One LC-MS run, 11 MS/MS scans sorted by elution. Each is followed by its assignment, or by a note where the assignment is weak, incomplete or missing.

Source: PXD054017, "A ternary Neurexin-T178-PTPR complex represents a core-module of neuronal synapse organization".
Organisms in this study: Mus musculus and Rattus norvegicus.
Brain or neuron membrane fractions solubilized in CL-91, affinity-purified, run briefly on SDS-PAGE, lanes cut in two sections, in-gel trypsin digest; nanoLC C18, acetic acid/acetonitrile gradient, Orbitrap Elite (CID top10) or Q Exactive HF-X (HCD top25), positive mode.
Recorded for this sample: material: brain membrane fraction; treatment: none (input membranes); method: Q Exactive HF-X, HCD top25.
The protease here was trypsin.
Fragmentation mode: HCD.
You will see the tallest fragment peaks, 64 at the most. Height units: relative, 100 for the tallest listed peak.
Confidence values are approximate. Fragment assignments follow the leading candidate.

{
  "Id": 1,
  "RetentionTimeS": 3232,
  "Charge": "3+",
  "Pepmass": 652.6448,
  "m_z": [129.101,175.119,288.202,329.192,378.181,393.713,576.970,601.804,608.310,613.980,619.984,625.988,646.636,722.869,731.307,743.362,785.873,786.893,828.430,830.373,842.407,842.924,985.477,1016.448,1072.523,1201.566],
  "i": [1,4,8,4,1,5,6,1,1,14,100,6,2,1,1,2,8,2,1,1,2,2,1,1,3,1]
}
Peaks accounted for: 175.119 -> y1, 288.202 -> y2, 646.636 -> precursor-18^3
Candidate: C(cam)LSPGSAPSLGPDGGGGGSGLR
Estimated confidence: weak
Not ruled out: GTLGGSNC(cam)PFQM(ox)SMALLR, very weak; GTVAAASSGAAGGGGGGAGAGAPGGGR, very weak
More than one peptide fits the precursor and some of the fragments.

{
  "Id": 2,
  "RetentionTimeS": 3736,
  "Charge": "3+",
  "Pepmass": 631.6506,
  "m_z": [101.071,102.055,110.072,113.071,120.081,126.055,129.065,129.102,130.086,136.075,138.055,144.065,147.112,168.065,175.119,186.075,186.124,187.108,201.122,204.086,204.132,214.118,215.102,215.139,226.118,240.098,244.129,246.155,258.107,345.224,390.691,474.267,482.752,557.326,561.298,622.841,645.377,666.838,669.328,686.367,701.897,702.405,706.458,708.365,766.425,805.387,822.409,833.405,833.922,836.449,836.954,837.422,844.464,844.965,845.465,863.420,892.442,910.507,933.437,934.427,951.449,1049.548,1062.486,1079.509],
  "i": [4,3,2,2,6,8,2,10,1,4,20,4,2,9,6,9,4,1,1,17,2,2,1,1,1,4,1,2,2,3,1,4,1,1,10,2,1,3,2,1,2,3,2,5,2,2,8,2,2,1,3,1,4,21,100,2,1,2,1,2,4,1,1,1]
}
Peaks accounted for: 175.119 -> y1, 246.155 -> y2, 345.224 -> y3, 474.267 -> y4, 561.298 -> y5, 708.365 -> y6, 822.409 -> y7, 951.449 -> y8, 1079.509 -> y9, 215.102 -> b2, 557.326 -> b5, 686.367 -> b6, 805.387 -> y7-17, 933.437 -> y8-18, 934.427 -> y8-17, 1062.486 -> y9-17, 187.108 -> a2, 101.071 -> immonium Q, 102.055 -> immonium E, 120.081 -> immonium F
Candidate: VDKTLEQQENFSEVAR
Estimated confidence: very strong
Not ruled out: -
PTMs: none
Intensity explained: 20%
Bonds covered: 12 of 15

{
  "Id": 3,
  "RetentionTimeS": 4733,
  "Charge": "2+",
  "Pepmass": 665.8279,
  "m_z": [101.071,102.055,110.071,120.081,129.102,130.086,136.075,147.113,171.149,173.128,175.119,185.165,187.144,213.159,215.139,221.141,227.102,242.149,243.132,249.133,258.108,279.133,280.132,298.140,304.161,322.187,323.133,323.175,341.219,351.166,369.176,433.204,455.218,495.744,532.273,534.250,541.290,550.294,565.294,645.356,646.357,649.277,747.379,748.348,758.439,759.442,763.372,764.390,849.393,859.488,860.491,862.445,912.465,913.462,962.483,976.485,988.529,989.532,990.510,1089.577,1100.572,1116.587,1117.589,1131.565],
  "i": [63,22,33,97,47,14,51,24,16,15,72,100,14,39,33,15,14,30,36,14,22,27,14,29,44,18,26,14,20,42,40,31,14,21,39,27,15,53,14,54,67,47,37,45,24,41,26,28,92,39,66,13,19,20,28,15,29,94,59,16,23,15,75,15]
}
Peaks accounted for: 175.119 -> y1, 304.161 -> y2, 433.204 -> y3, 534.250 -> y4, 649.277 -> y5, 748.348 -> y6, 849.393 -> y7, 962.483 -> y8, 298.140 -> b3, 369.176 -> b4, 280.132 -> b3-18, 351.166 -> b4-18, 565.294 -> b6-18, 101.071 -> immonium Q, 102.055 -> immonium E
Candidate: (pyro)-QVSALTVDTEER
Estimated confidence: very strong
Not ruled out: -
PTMs: cyclisation to pyroglutamate on the N-terminus
Intensity explained: 27%
Bonds covered: 9 of 11
Likely co-fragmented peptide: VLQETILVEER (2+), giving 213.159 -> b2, 341.219 -> b3, 532.273 -> y4, 645.356 -> y5, 758.439 -> y6, 859.488 -> y7, 988.529 -> y8, 1116.587 -> y9

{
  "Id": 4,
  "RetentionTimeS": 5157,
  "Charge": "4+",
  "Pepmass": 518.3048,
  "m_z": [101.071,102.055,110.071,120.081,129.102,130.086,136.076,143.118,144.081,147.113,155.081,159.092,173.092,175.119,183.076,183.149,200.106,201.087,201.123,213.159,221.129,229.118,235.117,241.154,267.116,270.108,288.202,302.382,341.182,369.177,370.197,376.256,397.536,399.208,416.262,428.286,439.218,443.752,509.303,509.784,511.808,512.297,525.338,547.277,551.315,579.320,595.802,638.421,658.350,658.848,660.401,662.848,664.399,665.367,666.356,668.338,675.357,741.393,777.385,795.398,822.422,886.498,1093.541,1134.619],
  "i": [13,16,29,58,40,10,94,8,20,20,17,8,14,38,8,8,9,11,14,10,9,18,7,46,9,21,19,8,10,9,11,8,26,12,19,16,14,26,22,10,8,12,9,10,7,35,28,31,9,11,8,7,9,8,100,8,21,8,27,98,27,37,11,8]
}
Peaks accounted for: 147.113 -> y1, 376.256 -> y3, 660.401 -> y6, 886.498 -> y8, 443.752 -> y8^2, 1134.619 -> y10, 428.286 -> b4, 525.338 -> b5, 638.421 -> b6, 129.102 -> y1-18, 130.086 -> y1-17, 658.350 -> y12-18^2, 658.848 -> y12-17^2, 101.071 -> immonium Q, 102.055 -> immonium E, 120.081 -> immonium F
Candidate: SKLVPLVQATFPENAVTKK
Estimated confidence: strong
Not ruled out: -
PTMs: none
Intensity explained: 25%
Bonds covered: 8 of 18

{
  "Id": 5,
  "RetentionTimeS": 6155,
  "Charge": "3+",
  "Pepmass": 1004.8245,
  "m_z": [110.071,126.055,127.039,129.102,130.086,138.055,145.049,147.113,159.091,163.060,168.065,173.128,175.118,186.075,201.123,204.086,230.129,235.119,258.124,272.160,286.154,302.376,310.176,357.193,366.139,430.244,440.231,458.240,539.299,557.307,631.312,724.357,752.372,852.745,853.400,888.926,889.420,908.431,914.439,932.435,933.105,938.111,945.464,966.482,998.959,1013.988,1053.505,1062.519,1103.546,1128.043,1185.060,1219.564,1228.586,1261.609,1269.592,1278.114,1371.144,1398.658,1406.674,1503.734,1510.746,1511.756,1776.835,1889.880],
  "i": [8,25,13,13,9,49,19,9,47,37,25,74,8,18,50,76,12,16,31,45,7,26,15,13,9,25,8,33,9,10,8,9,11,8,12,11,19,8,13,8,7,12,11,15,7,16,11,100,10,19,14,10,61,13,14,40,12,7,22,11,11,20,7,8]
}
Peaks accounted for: 147.113 -> y1, 310.176 -> y2, 724.357 -> y5, 853.400 -> y6, 966.482 -> y7, 1103.546 -> y8, 1261.609 -> y10, 631.312 -> y10^2, 1503.734 -> y12, 752.372 -> y12^2, 1776.835 -> y15, 888.926 -> y15^2, 945.464 -> y16^2, 1013.988 -> y17^2, 1062.519 -> y18^2, 1128.043 -> y19^2, 1185.060 -> y20^2, 1228.586 -> y21^2, 1278.114 -> y22^2, 1371.144 -> y23^2, 914.439 -> y23^3, 1406.674 -> y24^2, 938.111 -> y24^3, 201.123 -> b2, 272.160 -> b3, 458.240 -> b4, 557.307 -> b5, 889.420 -> b8, 129.102 -> y1-18, 130.086 -> y1-17, 1053.505 -> y18-18^2, 1269.592 -> y22-17^2, 440.231 -> b4-18, 539.299 -> b5-18, 173.128 -> a2, 430.244 -> a4, 230.129 -> int. AW-28, 235.119 -> int. PH, 258.124 -> int. AW, 286.154 -> int. WV, 357.193 -> int. VAW, 110.071 -> immonium H, 159.091 -> immonium W
Candidate: TVAWVSNMPHLSADIESAHIEREEYK
Estimated confidence: very strong
Not ruled out: -
PTMs: none
Intensity explained: 69%
Bonds covered: 18 of 25

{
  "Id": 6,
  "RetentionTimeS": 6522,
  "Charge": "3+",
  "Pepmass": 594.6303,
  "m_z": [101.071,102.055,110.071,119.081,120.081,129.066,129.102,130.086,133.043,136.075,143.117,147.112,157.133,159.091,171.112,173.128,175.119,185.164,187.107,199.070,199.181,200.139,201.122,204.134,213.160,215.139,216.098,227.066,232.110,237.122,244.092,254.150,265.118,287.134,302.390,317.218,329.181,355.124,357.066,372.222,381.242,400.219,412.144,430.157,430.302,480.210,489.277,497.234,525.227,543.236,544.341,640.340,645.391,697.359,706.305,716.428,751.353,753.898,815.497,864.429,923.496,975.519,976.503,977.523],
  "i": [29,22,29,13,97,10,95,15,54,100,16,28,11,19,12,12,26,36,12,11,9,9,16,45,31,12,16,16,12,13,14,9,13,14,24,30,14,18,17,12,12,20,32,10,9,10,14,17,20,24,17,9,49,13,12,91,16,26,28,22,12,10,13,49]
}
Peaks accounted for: 147.112 -> y1, 204.134 -> y2, 317.218 -> y3, 430.302 -> y4, 544.341 -> y5, 645.391 -> y6, 716.428 -> y7, 815.497 -> y8, 975.519 -> y9, 430.157 -> b4, 543.236 -> b5, 706.305 -> b6, 129.102 -> y1-18, 130.086 -> y1-17, 187.107 -> y2-17, 227.066 -> b2-18, 355.124 -> b3-18, 412.144 -> b4-18, 525.227 -> b5-18, 102.055 -> a1, 287.134 -> int. ATN, 329.181 -> int. TNI, 400.219 -> int. ATNI, 101.071 -> immonium Q, 133.043 -> immonium C(cam), 136.075 -> immonium Y
Candidate: EDQGIYTC(cam)VATNILGK
Estimated confidence: very strong
Not ruled out: -
PTMs: carbamidomethylation on C8
Intensity explained: 53%
Bonds covered: 12 of 15

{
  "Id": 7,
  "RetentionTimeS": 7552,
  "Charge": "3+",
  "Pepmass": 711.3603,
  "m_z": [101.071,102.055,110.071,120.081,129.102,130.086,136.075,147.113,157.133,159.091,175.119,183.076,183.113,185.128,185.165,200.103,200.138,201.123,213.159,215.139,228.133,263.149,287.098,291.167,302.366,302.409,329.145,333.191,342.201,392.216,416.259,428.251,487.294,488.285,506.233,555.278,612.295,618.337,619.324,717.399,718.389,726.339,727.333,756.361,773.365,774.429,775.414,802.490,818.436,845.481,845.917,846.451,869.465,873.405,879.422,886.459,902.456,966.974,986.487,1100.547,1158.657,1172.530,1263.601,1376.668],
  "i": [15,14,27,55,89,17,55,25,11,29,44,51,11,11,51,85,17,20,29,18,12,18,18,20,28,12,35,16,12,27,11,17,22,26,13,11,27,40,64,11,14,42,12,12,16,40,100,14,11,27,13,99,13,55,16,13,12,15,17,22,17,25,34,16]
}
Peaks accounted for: 147.113 -> y1, 291.167 -> y3, 392.216 -> y4, 555.278 -> y5, 612.295 -> y6, 726.339 -> y7, 873.405 -> y8, 986.487 -> y9, 1100.547 -> y10, 1263.601 -> y11, 1376.668 -> y12, 845.917 -> y15^2, 902.456 -> y16^2, 966.974 -> y17^2, 200.103 -> b2, 329.145 -> b3, 869.465 -> b8, 129.102 -> y1-18, 130.086 -> y1-17, 183.076 -> b2-17, 428.251 -> int. IADK, 101.071 -> immonium Q, 102.055 -> immonium E, 120.081 -> immonium F, 136.075 -> immonium Y, 727.333 -> y7 13C
Candidate: AQEIADKIYNLFNGYTSGK
Estimated confidence: very strong
Not ruled out: -
PTMs: none
Intensity explained: 45%
Bonds covered: 14 of 18

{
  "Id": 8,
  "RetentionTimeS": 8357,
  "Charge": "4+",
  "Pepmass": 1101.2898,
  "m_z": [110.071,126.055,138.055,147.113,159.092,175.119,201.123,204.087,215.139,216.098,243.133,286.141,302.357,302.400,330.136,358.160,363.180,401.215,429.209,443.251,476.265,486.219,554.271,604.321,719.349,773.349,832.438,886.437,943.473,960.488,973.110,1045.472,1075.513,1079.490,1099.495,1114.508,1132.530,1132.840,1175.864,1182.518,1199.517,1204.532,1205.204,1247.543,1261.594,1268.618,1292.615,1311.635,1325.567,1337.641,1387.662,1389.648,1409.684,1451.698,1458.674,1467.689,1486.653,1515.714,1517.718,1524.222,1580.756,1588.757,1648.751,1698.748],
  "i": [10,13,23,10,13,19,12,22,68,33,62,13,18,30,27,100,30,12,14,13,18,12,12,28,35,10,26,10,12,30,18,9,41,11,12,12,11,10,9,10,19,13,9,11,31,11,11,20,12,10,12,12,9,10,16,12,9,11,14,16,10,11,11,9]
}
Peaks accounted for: 175.119 -> y1, 363.180 -> y3, 476.265 -> y4, 604.321 -> y5, 719.349 -> y6, 832.438 -> y7, 960.488 -> y8, 1075.513 -> y9, 1261.594 -> y10, 1389.648 -> y11, 1517.718 -> y12, 1588.757 -> y13, 1409.684 -> y24^2, 1268.618 -> y33^3, 243.133 -> b2, 358.160 -> b3, 943.473 -> y8-17, 1458.674 -> y25-17^2, 215.139 -> a2, 201.123 -> int. TV, 286.141 -> int. DLG, 110.071 -> immonium H, 159.092 -> immonium W
Candidate: IEDLGAAMEEALILDNKYTEHSTVGLAQQWDQLDQLGMR
Estimated confidence: strong
Not ruled out: -
PTMs: none
Intensity explained: 52%
Bonds covered: 16 of 38

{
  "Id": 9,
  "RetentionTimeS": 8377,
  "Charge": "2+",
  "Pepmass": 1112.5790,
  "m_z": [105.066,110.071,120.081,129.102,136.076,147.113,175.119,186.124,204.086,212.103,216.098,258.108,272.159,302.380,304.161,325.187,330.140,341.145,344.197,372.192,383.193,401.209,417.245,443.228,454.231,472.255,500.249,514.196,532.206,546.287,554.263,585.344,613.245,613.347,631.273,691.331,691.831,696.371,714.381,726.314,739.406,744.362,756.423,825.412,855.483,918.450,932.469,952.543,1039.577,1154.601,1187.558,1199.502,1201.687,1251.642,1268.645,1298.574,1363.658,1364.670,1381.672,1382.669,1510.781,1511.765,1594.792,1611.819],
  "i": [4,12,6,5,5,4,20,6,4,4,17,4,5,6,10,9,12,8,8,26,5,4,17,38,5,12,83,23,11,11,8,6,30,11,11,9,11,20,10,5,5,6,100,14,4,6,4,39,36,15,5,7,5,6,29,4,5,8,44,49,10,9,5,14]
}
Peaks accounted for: 175.119 -> y1, 304.161 -> y2, 417.245 -> y3, 546.287 -> y4, 756.423 -> y6, 952.543 -> y8, 1039.577 -> y9, 1154.601 -> y10, 1268.645 -> y11, 1510.781 -> y13, 1611.819 -> y14, 372.192 -> b3, 443.228 -> b4, 500.249 -> b5, 714.381 -> b7, 1594.792 -> y14-17, 696.371 -> b7-18, 825.412 -> b8-18, 344.197 -> a3, 472.255 -> a5, 272.159 -> int. GLT, 401.209 -> int. GLTE, 120.081 -> immonium F, 1511.765 -> y13 13C
Candidate: (pyro)-QFIAGLTELNDSPVPLELER
Estimated confidence: very strong
Not ruled out: -
PTMs: cyclisation to pyroglutamate on the N-terminus
Intensity explained: 58%
Bonds covered: 14 of 19

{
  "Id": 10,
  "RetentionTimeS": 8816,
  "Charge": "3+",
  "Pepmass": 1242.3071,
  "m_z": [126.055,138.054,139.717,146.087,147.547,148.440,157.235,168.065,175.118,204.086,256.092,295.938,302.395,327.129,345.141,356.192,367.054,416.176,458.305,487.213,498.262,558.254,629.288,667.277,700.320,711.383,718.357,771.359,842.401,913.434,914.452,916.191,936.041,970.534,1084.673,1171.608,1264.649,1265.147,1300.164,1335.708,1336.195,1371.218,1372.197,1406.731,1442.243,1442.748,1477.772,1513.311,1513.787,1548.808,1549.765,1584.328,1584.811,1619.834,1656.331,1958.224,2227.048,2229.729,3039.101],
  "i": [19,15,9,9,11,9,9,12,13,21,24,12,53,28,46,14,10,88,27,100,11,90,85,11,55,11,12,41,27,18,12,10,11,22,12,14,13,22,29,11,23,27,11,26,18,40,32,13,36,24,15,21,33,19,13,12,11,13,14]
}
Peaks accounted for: 175.118 -> y1, 458.305 -> y4, 970.534 -> y8, 1442.748 -> y12, 1171.608 -> y20^2, 1264.649 -> y22^2, 1300.164 -> y23^2, 1335.708 -> y24^2, 1371.218 -> y25^2, 1406.731 -> y26^2, 1442.243 -> y27^2, 1477.772 -> y28^2, 1513.311 -> y29^2, 1548.808 -> y30^2, 1584.328 -> y31^2, 1619.834 -> y32^2, 345.141 -> b4, 416.176 -> b5, 487.213 -> b6, 558.254 -> b7, 629.288 -> b8, 700.320 -> b9, 771.359 -> b10, 842.401 -> b11, 913.434 -> b12, 256.092 -> b3-18, 327.129 -> b4-18, 914.452 -> b12 13C, 1265.147 -> y22^2 13C, 1336.195 -> y24^2 13C, 1584.811 -> y31^2 13C
Candidate: (ac)-GSSAAAAAAAAAAAAAADSAQWLSVKEETIFLHDGLIR
Estimated confidence: strong
Not ruled out: -
PTMs: acetylation on the N-terminus
Intensity explained: 72%
Bonds covered: 18 of 37
Species: Mus musculus

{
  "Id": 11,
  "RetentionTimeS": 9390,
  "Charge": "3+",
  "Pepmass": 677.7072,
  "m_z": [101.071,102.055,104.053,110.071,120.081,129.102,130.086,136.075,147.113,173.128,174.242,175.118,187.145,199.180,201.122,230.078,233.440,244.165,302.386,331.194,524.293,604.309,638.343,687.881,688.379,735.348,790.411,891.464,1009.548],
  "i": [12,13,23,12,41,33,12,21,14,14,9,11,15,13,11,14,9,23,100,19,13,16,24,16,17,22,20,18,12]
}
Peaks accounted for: 147.113 -> y1, 244.165 -> y2, 331.194 -> y3, 604.309 -> y6, 735.348 -> y7, 201.122 -> b2, 129.102 -> y1-18, 130.086 -> y1-17, 173.128 -> a2, 104.053 -> immonium M
Candidate: ISPIILNTVMTIMAAMSPK
Estimated confidence: strong
Not ruled out: -
PTMs: none
Intensity explained: 32%
Bonds covered: 6 of 18
Species: Mus musculus